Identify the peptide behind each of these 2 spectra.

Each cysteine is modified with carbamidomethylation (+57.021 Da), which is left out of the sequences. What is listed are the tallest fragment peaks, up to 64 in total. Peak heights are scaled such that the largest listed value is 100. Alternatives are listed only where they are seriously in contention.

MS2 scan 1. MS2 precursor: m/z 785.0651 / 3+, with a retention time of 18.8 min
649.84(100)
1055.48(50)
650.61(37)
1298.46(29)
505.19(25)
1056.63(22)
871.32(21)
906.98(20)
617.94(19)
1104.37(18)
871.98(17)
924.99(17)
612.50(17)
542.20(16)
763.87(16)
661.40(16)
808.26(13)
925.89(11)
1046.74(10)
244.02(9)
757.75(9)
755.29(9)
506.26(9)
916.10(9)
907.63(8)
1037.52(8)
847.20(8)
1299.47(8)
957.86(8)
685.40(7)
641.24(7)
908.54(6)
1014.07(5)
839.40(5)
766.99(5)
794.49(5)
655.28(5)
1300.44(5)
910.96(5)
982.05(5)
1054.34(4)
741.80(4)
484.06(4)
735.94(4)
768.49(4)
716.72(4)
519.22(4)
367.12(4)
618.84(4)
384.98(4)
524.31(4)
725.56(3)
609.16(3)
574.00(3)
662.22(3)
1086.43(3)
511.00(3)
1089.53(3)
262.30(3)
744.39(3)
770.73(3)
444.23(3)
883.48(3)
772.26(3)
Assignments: 505.19 (y4); 661.40 (y6); 808.26 (y7); 1054.34 (y9); 1298.46 (y11); 649.84 (y11^2); 685.40 (y12^2); 735.94 (y13^2); 871.32 (y16^2); 906.98 (y17^2); 1014.07 (y19^2); 612.50 (b6); 883.48 (b9); 1055.48 (b11); 847.20 (b16^2); 924.99 (b18^2); 982.05 (b19^2); 1046.74 (b20^2); 244.02 (y2-H2O); 524.31 (b5-NH3); 916.10 (b18-H2O^2); 1104.37 (b21^2 or y21-H2O^2); 506.26 (y4 iso1); 662.22 (y6 iso1); 1056.63 (b11 iso1); 1299.47 (y11 iso1)
Assignment: KVVITAPSSTAPM(+15.99)FVM(+15.99)GVNEDK
Posterior probability: 98%
Next best: none close

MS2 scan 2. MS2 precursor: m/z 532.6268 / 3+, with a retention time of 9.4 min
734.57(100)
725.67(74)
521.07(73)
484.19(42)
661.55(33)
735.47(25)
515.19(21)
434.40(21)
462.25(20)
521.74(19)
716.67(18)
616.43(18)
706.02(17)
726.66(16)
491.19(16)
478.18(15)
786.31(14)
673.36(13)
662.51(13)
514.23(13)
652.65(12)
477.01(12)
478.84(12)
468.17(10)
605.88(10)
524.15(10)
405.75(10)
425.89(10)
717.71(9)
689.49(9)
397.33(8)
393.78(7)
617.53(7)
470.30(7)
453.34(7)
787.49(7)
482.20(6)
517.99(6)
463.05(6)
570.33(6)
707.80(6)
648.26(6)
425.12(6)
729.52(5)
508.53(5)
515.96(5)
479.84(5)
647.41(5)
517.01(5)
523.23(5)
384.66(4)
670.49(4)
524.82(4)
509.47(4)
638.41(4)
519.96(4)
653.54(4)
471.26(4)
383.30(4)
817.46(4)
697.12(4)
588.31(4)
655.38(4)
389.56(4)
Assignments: 616.43 (y5); 729.52 (y6); 786.31 (y7); 462.25 (y8^2); 605.88 (y11^2); 706.02 (y13^2); 734.57 (y14^2); 673.36 (b7); 405.75 (b8^2); 434.40 (b9^2); 661.55 (b13^2); 725.67 (b14^2); 484.19 (b14^3); 617.53 (y5 iso1); 787.49 (y7 iso1)
Assignment: KGSISAEHGIGFHKK
Posterior probability: 99%
Next best: none close

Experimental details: Source species: Saccharomyces cerevisiae. Digestion was done with trypsin. The measurements used LTQ Orbitrap XL as the mass spectrometer and CID for fragmentation. Fragment masses are of low resolution, good to about 0.5 m/z.